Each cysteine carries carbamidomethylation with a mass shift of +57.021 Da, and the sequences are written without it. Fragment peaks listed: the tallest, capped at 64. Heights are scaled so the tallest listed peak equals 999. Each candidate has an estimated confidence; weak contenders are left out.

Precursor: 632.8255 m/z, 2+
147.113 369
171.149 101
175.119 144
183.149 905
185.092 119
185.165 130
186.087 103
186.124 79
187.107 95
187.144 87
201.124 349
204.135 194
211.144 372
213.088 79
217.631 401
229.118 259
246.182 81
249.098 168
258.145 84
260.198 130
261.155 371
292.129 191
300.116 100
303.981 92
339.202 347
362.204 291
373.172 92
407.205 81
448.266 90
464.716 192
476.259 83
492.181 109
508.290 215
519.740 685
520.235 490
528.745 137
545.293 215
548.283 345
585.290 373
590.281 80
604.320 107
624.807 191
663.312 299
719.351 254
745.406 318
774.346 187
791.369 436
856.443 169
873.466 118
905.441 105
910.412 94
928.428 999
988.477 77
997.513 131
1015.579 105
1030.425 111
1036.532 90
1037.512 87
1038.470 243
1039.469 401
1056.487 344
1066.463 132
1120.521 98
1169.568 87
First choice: DLYQLSPSDVK
Confidence: very high, 99%
Other contenders: none
PTMs: none
Precursor error: +1.4 ppm
Share of listed intensity explained: 18%
Backbone bonds with an ion: 6 of 10
Order not shown by the fragments: D1-L2, L5-S6, P7-D9
Interpreted peaks:
147.113 369 y1
171.149 101 unassigned
175.119 144 unassigned
183.149 905 unassigned
185.092 119 unassigned
185.165 130 unassigned
186.087 103 unassigned
186.124 79 unassigned
187.107 95 unassigned
187.144 87 unassigned
201.124 349 a2
204.135 194 unassigned
211.144 372 unassigned
213.088 79 unassigned
217.631 401 unassigned
229.118 259 b2
246.182 81 y2
249.098 168 unassigned
258.145 84 unassigned
260.198 130 unassigned
261.155 371 unassigned
292.129 191 unassigned
300.116 100 unassigned
303.981 92 unassigned
339.202 347 unassigned
362.204 291 unassigned
373.172 92 unassigned
407.205 81 unassigned
448.266 90 unassigned
464.716 192 unassigned
476.259 83 unassigned
492.181 109 unassigned
508.290 215 unassigned
519.740 685 unassigned
520.235 490 b4
528.745 137 unassigned
545.293 215 y5
548.283 345 unassigned
585.290 373 unassigned
590.281 80 unassigned
604.320 107 unassigned
624.807 191 unassigned
663.312 299 unassigned
719.351 254 unassigned
745.406 318 y7
774.346 187 unassigned
791.369 436 unassigned
856.443 169 y8-NH3
873.466 118 y8
905.441 105 unassigned
910.412 94 unassigned
928.428 999 unassigned
988.477 77 unassigned
997.513 131 unassigned
1015.579 105 unassigned
1030.425 111 unassigned
1036.532 90 y9
1037.512 87 unassigned
1038.470 243 unassigned
1039.469 401 unassigned
1056.487 344 unassigned
1066.463 132 unassigned
1120.521 98 unassigned
1169.568 87 unassigned

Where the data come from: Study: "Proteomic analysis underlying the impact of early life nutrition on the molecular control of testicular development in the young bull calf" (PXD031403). The analysed material came from Bos taurus. The sample: material: testes parenchyma. Proteins were subjected to digestion with trypsin. Peptides were fragmented with HCD and the spectra were recorded on Q Exactive.